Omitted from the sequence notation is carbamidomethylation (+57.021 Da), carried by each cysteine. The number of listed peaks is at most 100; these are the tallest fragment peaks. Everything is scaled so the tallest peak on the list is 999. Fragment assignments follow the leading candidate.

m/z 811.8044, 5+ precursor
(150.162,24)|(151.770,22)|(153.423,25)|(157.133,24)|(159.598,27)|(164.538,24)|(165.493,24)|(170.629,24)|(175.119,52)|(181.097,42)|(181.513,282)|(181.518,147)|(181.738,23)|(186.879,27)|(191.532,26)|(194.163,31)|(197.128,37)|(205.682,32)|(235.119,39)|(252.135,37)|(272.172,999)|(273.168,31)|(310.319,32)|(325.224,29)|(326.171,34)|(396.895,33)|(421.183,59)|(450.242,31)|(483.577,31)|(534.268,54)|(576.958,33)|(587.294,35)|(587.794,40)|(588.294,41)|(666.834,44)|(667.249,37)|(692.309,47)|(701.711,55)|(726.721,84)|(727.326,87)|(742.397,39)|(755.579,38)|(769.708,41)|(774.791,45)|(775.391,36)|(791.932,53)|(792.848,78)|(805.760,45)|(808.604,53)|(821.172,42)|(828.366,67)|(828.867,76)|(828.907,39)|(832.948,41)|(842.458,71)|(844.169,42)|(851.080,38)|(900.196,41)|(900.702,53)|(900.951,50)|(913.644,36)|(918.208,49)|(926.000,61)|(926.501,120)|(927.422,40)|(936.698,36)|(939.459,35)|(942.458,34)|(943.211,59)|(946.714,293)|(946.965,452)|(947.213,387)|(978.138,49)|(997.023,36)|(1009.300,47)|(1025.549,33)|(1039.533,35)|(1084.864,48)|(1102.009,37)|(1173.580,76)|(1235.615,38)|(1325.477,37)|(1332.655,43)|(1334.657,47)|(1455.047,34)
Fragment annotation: y1 +R (175.119), y2 +P (272.172), b4 (421.183), b5 +L (534.268), b14++ (727.326), b15++ +M (792.848), b16++ +A (828.366), b27+++ (939.459), int(PPG) (252.135), int(PVK) (325.224), int(PLD) (326.171), b16++ isotope (828.867)
Assignment: DAPHLPQEGHDGQAMAPVKPLDFPPGLDCHTLLLDPR
Est. probability: 60%
Measured neutral mass: 4053.986 Da

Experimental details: The biological material was derived from Chlamydomonas reinhardtii. Deciliated cilia cross-linked in situ with 1 mM DSSO, acetone precipitated, reduced, alkylated, digested with trypsin/LysC, C18 desalted, fractionated by Superdex 30 size exclusion chromatography; Orbitrap Eclipse LC-MS with FAIMS at several compensation voltages. Experimental condition: strain: CC-4422 (dhc1b-3, mt+); genotype: dhc1b-3 temperature-sensitive dynein-2 heavy chain mutant; material: cilia; treatment: 34 °C for 10 hours, in situ DSSO cross-linking; medium: Tris-acetate-phosphate (TAP); extract: DSSO cross-linked peptides, size exclusion chromatography fraction; fraction: SEC B2. Proteins were proteolysed with trypsin. The peptides were measured on Orbitrap Eclipse.